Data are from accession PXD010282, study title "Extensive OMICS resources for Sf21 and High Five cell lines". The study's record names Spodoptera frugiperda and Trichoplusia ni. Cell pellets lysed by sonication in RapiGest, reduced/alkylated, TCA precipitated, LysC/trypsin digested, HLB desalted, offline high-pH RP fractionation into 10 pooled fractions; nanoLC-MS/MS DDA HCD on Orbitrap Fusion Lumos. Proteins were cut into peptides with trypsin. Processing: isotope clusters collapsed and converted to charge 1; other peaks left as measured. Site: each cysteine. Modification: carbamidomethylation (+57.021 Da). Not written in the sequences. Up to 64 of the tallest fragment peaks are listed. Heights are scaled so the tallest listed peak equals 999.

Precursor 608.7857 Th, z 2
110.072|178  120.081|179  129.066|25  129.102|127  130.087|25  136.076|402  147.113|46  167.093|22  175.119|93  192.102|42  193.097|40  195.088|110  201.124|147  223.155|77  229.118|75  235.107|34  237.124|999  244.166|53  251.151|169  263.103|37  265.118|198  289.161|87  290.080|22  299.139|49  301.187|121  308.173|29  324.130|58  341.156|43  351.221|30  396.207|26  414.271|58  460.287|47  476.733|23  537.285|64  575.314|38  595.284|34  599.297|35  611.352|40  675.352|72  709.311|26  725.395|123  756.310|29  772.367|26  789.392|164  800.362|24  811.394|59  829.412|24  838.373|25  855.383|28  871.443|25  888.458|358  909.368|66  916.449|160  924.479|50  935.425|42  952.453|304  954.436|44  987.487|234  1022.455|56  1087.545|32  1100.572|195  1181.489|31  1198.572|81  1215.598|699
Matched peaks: 147.113 = y(1) +K, 244.166 = y(2) +P, 301.187 = y(3) +G, 414.271 = y(4) +L, 675.352 = y(6) +NM(ox), 789.392 = y(7) +N, 952.453 = y(8) +Y, 476.733 = y(8)^2, 265.118 = b(2) +TY, 129.102 = y(1)-H2O, 130.087 = y(1)-NH3, 611.352 = y(6)-CH4SO, 725.395 = y(7)-CH4SO, 772.367 = y(7)-NH3, 888.458 = y(8)-CH4SO, 935.425 = y(8)-NH3, 237.124 = a(2), 136.076 = Imm-Y
Proposed sequence: TYYNNM(ox)LGPK, 0.99
Formula: C54H81N13O17S; Calculated monoisotopic mass: 1215.5594 Da; Error: -2.1 ppm; Explained intensity: 46%; Cleavages seen: 7 of 9; Source protein: Ubiquitin carboxyl-terminal hydrolase (LOC118277891, A0A9R0DZJ9); Neutral mass: 1215.557 Da; Residues whose order the peaks leave open: T1-Y2, N5-M6